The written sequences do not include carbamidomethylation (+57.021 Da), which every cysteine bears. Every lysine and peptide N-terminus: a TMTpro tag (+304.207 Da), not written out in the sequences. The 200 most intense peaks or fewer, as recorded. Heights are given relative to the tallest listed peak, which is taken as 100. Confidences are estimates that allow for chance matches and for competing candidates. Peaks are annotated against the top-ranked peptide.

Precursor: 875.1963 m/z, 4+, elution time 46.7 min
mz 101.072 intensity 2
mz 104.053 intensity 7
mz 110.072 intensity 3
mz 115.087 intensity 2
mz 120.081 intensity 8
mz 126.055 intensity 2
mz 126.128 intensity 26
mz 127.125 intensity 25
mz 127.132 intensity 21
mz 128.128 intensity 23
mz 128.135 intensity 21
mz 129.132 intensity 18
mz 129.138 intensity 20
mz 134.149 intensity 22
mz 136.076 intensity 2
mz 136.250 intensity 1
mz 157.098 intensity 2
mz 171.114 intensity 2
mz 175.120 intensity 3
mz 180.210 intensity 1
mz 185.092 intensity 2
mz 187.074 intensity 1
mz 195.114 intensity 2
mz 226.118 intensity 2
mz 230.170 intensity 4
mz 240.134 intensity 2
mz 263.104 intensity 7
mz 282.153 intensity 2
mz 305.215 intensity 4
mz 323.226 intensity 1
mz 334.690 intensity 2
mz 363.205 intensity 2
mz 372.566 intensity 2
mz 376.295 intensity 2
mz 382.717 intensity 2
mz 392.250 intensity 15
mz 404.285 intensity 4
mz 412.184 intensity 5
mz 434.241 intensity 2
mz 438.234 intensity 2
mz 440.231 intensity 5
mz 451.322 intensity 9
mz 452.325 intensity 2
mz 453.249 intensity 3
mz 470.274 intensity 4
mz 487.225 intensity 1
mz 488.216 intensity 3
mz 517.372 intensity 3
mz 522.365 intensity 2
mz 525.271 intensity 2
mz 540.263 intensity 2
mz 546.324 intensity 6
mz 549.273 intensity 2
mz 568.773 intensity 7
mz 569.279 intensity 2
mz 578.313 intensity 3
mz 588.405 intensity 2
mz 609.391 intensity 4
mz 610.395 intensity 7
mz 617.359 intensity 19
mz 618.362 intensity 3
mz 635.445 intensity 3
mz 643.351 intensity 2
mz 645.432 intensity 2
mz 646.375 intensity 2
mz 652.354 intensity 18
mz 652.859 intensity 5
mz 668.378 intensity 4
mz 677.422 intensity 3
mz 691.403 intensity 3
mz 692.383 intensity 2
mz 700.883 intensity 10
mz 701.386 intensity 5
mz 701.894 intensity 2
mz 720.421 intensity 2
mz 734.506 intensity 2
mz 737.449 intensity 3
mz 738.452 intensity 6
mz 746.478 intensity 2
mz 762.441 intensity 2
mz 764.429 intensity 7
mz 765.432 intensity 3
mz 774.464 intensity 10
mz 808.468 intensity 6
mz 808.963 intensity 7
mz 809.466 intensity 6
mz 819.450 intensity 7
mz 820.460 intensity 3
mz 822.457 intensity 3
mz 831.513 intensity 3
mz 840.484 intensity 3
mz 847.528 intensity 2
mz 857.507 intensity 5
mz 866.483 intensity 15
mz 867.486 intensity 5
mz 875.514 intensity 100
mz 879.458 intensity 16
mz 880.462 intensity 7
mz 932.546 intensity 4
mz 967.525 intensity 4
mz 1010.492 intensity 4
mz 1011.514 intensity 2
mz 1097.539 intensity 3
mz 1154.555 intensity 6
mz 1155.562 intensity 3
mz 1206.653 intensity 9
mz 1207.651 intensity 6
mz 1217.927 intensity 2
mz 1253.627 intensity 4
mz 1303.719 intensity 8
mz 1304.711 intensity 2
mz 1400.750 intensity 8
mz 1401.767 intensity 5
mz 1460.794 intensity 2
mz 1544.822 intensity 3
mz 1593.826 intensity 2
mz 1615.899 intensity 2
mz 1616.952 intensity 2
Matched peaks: 104.053 imm(M), 120.081 imm(F), 126.128 reporter, 127.125 reporter, 127.132 reporter, 128.128 reporter, 128.135 reporter, 129.132 reporter, 129.138 reporter, 134.149 reporter, 157.098 int(GV), 175.120 y1, 185.092 int(SP), 195.114 int(PP), 226.118 int(PGA), 240.134 int(PAA), 263.104 int(FD), 305.215 tag ion, 334.690 y6^2, 363.205 int(PPPA), 392.250 b1, 434.241 int(PPPAA), 438.234 int(PPAAT), 453.249 y4-17, 470.274 y4, 488.216 int(PGAFD), 546.324 b3, 617.359 b4, 618.362 b4+i, 643.351 y13-18^2, 652.354 y13^2, 652.859 y13^2+i, 668.378 y6, 692.383 y14-17^2, 700.883 y14^2, 701.386 y14^2+i, 701.894 y14^2+2i, 764.429 b5, 765.432 b5+i, 822.457 y17^2, 866.483 y8, 867.486 y8+i, 879.458 b6, 880.462 b6+i, 967.525 y9, 1010.492 b7, 1097.539 b8, 1154.555 b9, 1155.562 b9+i, 1206.653 y12, 1207.651 y12+i, 1253.627 b10, 1303.719 y13, 1304.711 y13+i, 1400.750 y14, 1544.822 y16
ID: SPGAFDMSGVGGSLAESVGSPPPAATPTPTPPTR 99%
PTMs: only the fixed ones | Elemental formula: C146[13C]7H242N38[15N]2O51S | Calculated monoisotopic mass: 3496.7469 Da | Intensity explained: 60% | Protein: Epsin-1 (Epn1, Q80VP1) | Location: 434-467 | Organism: Mus musculus | Measured neutral mass: 3496.756 Da | Order not shown by the fragments: P2-G3, G11-S17, G19-S20, P23-A25, P27-T28, P29-T30, P31-T33

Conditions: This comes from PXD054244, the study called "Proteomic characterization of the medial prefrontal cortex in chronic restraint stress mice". The sample was taken from Mus musculus. The sample: material: medial prefrontal cortex. Digestion enzyme: trypsin. Instrument | Orbitrap Fusion Lumos.